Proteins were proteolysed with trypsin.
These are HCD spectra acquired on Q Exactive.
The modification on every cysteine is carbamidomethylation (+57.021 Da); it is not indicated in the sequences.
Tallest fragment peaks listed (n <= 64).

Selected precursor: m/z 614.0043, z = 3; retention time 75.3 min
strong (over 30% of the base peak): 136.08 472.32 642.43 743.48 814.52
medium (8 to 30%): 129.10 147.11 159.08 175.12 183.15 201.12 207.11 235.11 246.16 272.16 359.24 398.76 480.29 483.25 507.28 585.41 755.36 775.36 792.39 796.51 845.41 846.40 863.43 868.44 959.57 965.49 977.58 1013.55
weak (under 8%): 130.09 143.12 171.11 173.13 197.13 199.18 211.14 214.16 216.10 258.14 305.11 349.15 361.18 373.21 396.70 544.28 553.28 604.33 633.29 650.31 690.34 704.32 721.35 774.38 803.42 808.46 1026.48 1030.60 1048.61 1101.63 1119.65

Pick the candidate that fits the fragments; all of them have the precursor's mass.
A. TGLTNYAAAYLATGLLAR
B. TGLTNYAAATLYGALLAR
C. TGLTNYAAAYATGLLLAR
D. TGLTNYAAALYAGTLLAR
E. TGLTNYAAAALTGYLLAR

C. b and y ions matched: 16 for A, 14 for B, 19 for C, 14 for D and 14 for E.

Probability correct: 0.99
Peaks accounted for: 175.12 = y1, 246.16 = y2, 359.24 = y3, 472.32 = y4, 585.41 = y5, 642.43 = y6, 743.48 = y7, 814.52 = y8, 977.58 = y9, 1048.61 = y10, 1119.65 = y11, 159.08 = b2, 272.16 = b3, 373.21 = b4, 650.31 = b6, 721.35 = b7, 792.39 = b8, 863.43 = b9, 1026.48 = b10, 796.51 = y8-H2O, 398.76 = y8-H2O++, 959.57 = y9-H2O, 480.29 = y9-H2O++, 1030.60 = y10-H2O, 1101.63 = y11-H2O, 633.29 = b6-NH3, 704.32 = b7-NH3, 774.38 = b8-H2O, 775.36 = b8-NH3, 845.41 = b9-H2O, 846.40 = b9-NH3, 143.12 = int(GL-CO), 171.11 = int(GL), 207.11 = int(YA-CO), 216.10 = int(TN), 235.11 = int(YA), 349.15 = int(NYA), 136.08 = Y immonium